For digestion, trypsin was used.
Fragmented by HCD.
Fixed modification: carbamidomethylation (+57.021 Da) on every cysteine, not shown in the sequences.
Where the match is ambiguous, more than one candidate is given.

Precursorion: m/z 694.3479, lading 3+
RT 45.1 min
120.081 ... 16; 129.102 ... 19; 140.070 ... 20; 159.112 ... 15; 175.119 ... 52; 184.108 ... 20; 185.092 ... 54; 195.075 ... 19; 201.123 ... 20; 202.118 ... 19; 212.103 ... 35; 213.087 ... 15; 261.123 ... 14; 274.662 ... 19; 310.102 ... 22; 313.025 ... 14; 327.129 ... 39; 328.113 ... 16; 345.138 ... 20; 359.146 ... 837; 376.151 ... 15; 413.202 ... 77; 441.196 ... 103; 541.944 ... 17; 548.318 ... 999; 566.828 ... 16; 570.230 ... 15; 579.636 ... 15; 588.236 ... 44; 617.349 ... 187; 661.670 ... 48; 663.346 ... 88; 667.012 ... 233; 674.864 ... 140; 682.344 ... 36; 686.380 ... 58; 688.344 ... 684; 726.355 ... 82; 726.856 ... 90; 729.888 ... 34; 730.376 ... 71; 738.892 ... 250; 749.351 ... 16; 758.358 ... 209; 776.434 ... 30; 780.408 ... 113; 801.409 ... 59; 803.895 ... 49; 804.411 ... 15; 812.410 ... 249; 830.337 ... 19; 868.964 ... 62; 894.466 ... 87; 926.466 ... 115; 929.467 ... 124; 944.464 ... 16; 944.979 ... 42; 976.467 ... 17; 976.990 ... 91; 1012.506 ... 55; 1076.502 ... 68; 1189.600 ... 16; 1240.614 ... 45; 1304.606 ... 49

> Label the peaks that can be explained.
* 175.12 = y1 +R
* 548.32 = y4 +PYI
* 274.66 = y4++
* 663.35 = y5 +D
* 776.43 = y6 +L
* 566.83 = y9++ +SRL
* 617.35 = y10++ +T
* 674.86 = y11++ +D
* 738.89 = y12++ +Q
* 812.41 = y13++ +M[Oxidation]
* 579.64 = y14+++ +L
* 926.47 = y15++ +D
* 976.99 = y16++ +T
* 345.14 = b3 +QTD
* 729.89 = y12-H2O++
* 730.38 = y12-NH3++
* 780.41 = y13-CH4SO++
* 803.90 = y13-NH3++
* 894.47 = y15-CH4SO++
* 212.10 = b2-H2O
* 213.09 = b2-NH3
* 327.13 = b3-H2O
* 328.11 = b3-NH3
* 441.20 = b4-NH3
* 588.24 = b5-NH3
* 830.34 = b7-H2O
* 758.36 = b13-H2O++
* 202.12 = a2
* 688.34 = parent-H2O+++
* 261.12 = internal-PY
* 376.15 = internal-DLM[Oxidation]

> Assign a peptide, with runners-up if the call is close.
QTDLM[Oxidation]QDTSRLLDPYIR
Reliability: 99%